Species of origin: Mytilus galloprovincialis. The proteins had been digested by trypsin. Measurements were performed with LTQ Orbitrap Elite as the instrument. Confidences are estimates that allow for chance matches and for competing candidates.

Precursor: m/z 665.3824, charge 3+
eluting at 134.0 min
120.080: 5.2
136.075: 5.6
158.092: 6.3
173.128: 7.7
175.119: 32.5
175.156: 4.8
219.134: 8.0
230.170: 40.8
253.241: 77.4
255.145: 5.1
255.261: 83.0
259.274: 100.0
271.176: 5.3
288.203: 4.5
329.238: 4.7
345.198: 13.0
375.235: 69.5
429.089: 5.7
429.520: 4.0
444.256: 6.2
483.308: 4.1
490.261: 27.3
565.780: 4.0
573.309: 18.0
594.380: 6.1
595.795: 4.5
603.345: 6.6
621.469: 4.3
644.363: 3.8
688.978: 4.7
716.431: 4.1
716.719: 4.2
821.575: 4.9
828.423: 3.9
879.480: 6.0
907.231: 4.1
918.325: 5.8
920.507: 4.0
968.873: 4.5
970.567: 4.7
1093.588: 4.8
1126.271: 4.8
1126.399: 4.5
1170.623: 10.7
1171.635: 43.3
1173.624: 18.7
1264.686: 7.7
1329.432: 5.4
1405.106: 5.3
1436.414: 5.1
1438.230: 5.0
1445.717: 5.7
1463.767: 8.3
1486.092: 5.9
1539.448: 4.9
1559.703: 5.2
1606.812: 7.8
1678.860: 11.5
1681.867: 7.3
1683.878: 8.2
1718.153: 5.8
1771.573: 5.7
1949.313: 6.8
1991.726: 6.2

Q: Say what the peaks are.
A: y1 (175.12), y2 (288.20), y3 (375.24), y4 (490.26), y5 (603.35), y6 (716.43), b1 (345.20), b3 (573.31), y1-NH3 (158.09), y2-NH3 (271.18), imm. Y (136.08), intact tag (230.17)

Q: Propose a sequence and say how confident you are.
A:
1. (+229.16)-DLDK(+229.16)ANYLIN(+0.98)SLR (almost certain)

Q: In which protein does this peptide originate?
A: aldehyde dehydrogenase (NAD(+)) (MGAL_10B044664, A0A8B6CHV9), residues 293 to 305.

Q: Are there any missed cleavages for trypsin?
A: The chain stayed uncut after K4, which makes 1.

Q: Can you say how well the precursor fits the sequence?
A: The m/z calculates to 665.3823, so the error is +0.2 ppm.

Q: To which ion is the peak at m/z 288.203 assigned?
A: The peak at m/z 288.203 is the ion y2, which here means the last 2 residues (LR), charge 1+.